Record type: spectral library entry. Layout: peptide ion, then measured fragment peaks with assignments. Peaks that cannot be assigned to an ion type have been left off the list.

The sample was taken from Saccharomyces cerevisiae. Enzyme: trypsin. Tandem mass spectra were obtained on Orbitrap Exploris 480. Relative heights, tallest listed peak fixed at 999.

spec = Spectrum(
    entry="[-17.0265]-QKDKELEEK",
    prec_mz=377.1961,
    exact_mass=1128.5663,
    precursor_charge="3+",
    mz_values=np.array([129.102, 102.055, 147.113, 130.086, 387.186, 258.145, 240.134, 276.156, 355.161, 518.284, 405.198, 483.253, 594.288, 612.297, 222.123, 233.127, 306.652, 244.131, 223.108, 297.649, 259.092, 215.139, 243.134, 337.150, 629.315, 241.083, 647.323, 371.191, 725.382, 501.251, 418.712, 427.717, 242.132, 363.194, 225.121]),
    intensity_values=np.array([999, 501, 318, 297, 260, 228, 211, 195, 166, 144, 127, 118, 111, 108, 106, 88, 79, 76, 75, 64, 63, 61, 60, 59, 56, 52, 47, 42, 39, 37, 35, 35, 33, 30, 27]),
    annotation=["y1-18", "immonium E", "y1", "y1-17", "y3-18", "y2-18", "b2", "y2", "b3", "y4", "y3", "b4", "b5-18", "b5", "b2-18", "b4-18^2", "b5^2", "KD internal", "b2-17", "b5-18^2", "EE internal", "EL-28 internal", "EL internal", "b3-18", "y5-18", "EE-18 internal", "y5", "parent-18^3", "b6", "y4-17", "b7-18^2", "b7^2", "b4^2", "b6^2", "EL-18 internal"]
)
How sure: near certain, 99%

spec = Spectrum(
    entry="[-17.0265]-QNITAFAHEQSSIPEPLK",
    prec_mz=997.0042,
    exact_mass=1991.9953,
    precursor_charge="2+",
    mz_values=np.array([357.251, 583.345, 1393.640, 493.238, 422.201, 147.113, 440.213, 1280.574, 211.144, 658.318, 511.248, 1127.592, 1279.564, 183.150, 340.187, 1297.580, 1264.661, 1336.684, 1392.644, 870.493, 227.102, 988.495, 1636.759, 1410.676, 1335.692, 866.411, 129.102, 260.197, 311.172, 632.828, 783.463, 1123.521, 827.917]),
    intensity_values=np.array([999, 901, 509, 366, 344, 293, 257, 245, 243, 220, 218, 213, 212, 185, 185, 178, 170, 167, 166, 151, 139, 129, 125, 118, 116, 112, 110, 109, 108, 101, 94, 87, 86]),
    annotation=["y3", "y5", "b13-17", "b5-18", "b4-18", "y1", "b4", "b12-17", "IP internal", "b6", "b5", "y10", "b12-18", "IP-28 internal", "IPE internal", "b12", "y11", "y12 13C", "b13-18", "y8", "PE internal", "parent-17^2", "b15", "b13", "y12", "b8", "y1-18", "y2", "a3", "y11^2", "y7", "b10", "y15^2"]
)
How sure: near certain, 99%

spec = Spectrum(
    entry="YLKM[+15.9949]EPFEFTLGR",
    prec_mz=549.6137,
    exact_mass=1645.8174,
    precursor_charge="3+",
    mz_values=np.array([136.076, 593.341, 722.384, 120.081, 446.271, 249.160, 681.328, 704.372, 345.226, 143.118, 966.500, 869.450, 175.120, 232.141, 102.055, 171.113, 217.134, 389.695, 277.155, 653.845, 685.843, 1095.547, 277.119, 483.757, 502.237, 245.128, 617.334, 676.838, 405.180, 328.199, 277.086, 215.114, 925.445, 1242.586, 663.321, 1054.501, 158.093]),
    intensity_values=np.array([999, 980, 745, 618, 561, 438, 234, 233, 230, 228, 210, 210, 209, 187, 175, 171, 130, 130, 119, 99, 91, 78, 76, 74, 73, 71, 69, 60, 59, 57, 57, 56, 53, 46, 46, 45, 44]),
    annotation=["immonium Y", "y5", "y6", "immonium F", "y4", "a2", "b5", "y6-18", "y3", "LG-28 internal", "y8", "y7", "y1", "y2", "immonium E", "LG internal", "PF-28 internal", "b6^2", "b2", "y11-64^2", "y11^2", "y9", "FE internal", "y8^2", "KM[+15.9949]EP internal", "PF internal", "b5-64", "y11-18^2", "KM[+15.9949]E internal", "y3-17", "M[+15.9949]E internal", "y2-17", "b7", "y10", "b5-18", "b8", "y1-17"]
)
How sure: near certain, 99%

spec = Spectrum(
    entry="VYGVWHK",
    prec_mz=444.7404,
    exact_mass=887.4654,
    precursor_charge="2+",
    mz_values=np.array([136.076, 626.341, 235.144, 789.403, 284.172, 110.071, 129.102, 470.250, 266.162, 324.146, 480.234, 452.241, 147.112, 395.205, 130.086, 159.091, 320.160, 263.139, 296.151, 569.319, 221.092, 453.223]),
    intensity_values=np.array([999, 681, 584, 474, 348, 296, 223, 194, 175, 152, 137, 131, 130, 110, 95, 95, 69, 64, 55, 42, 36, 30]),
    annotation=["immonium Y", "y5", "a2", "y6", "y2", "immonium H", "y1-18", "y3", "y2-18", "WH internal", "GVWH internal", "y3-18", "y1", "y6^2", "y1-17", "immonium W", "b3", "b2", "WH-28 internal", "y4", "YG internal", "y3-17"]
)
How sure: near certain, 99%